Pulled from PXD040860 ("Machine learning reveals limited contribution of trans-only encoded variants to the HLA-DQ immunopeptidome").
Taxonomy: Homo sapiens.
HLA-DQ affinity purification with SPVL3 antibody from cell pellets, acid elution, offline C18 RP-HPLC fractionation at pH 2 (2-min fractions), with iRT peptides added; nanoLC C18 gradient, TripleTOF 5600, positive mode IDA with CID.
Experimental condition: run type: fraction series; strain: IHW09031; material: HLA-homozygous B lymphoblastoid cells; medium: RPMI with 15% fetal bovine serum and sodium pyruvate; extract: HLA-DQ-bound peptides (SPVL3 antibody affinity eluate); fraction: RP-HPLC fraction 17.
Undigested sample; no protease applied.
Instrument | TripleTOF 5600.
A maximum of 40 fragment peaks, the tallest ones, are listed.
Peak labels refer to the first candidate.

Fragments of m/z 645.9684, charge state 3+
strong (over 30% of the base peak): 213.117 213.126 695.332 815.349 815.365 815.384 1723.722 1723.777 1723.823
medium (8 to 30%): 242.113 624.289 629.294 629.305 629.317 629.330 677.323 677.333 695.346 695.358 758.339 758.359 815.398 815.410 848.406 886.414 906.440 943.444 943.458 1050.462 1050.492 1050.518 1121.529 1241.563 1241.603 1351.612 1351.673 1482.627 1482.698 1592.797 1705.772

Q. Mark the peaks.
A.
| m/z | ion |
|---|---|
| 213.126 | y2 +PP |
| 629.305 | y5 +ERM |
| 758.359 | y6 +E |
| 815.365 | y7 +G |
| 886.414 | y8 +A |
| 943.444 | y9 +G |
| 1241.563 | y13 |
| 242.113 | b3 +GPS |
| 624.289 | b7 |
| 695.332 | b8 +A |
| 906.440 | b11 +PGG |
| 1050.492 | b13 +SG |
| 1121.529 | b14 +A |
| 1592.797 | b18 |
| 1723.777 | b19 +M |
| 1482.698 | y16-H2O |
| 677.323 | b8-H2O |
| 1705.772 | b19-H2O |

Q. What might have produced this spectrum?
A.
* GPSPPSTAPGGSGAGEERMPP - 0.99

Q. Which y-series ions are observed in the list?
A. y2, y5, y6, y7, y8, y9 and y13.

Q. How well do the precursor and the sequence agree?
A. Since the calculated m/z is 645.9670, the error works out to +2.1 ppm.

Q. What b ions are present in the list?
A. b3, b7, b8, b11, b13, b14, b18 and b19.